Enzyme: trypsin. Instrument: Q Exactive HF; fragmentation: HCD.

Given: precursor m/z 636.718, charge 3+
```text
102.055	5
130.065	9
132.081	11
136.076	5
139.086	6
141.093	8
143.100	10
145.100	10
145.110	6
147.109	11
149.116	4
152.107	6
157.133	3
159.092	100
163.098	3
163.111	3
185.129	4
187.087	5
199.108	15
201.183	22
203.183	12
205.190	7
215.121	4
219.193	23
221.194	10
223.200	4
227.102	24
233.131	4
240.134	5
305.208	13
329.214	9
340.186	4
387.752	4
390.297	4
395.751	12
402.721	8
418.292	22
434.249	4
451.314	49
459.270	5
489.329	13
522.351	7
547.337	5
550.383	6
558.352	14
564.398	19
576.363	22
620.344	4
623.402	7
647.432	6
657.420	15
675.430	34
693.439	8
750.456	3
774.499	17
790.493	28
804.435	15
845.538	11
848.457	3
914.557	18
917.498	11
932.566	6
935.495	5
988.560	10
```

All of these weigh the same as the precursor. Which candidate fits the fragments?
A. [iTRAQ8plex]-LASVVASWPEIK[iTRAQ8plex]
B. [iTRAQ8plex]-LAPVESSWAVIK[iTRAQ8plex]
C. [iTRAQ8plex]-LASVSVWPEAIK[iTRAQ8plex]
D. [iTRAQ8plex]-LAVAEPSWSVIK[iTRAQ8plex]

A = [iTRAQ8plex]-LASVVASWPEIK[iTRAQ8plex]. Series b and y, matched ions: 12 for A, 5 for B, 6 for C and 4 for D.

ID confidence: 0.99
Ion assignments: immonium W 159.092, y1 451.314, b4 675.430, y4 790.493, int. PE 227.102, b3 576.363, b1 418.292, y2 564.398, b7-H2O 914.557, b5 774.499, b4-H2O 657.420, int. PE-CO 199.108, b3-H2O 558.352, b2 489.329, cleaved tag 305.208, y4 2+ 395.751, b6 845.538, y3 693.439, b7 932.566, a4 647.432, immonium E 102.055, int. PEI 340.186, a1 390.297